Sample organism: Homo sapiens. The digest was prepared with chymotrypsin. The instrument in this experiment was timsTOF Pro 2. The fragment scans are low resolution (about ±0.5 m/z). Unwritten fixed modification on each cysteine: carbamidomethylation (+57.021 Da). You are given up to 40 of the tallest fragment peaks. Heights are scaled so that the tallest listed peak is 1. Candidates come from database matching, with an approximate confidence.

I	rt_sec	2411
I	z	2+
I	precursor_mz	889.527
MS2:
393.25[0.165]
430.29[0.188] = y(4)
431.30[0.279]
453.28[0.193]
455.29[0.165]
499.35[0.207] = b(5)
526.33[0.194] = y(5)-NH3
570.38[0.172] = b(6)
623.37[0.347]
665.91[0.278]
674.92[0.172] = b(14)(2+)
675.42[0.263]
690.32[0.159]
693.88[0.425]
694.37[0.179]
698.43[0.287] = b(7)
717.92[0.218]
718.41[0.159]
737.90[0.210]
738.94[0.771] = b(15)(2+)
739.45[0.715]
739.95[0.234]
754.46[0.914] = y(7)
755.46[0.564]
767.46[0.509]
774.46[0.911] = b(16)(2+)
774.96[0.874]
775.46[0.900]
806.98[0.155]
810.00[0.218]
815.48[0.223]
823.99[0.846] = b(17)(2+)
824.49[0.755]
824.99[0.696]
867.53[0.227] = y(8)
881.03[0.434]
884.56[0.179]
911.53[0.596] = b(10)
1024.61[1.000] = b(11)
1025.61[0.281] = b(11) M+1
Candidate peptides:
#1 GKVTIAQGGVLPNIQAVL (confidence 99%)
Modified residues: none; Theoretical neutral mass: 1777.0462 Da; Intensity explained: 42%; Bond coverage: 9 of 17; Order not fixed by the main ion series: G1-I5, G8-V10, P12-I14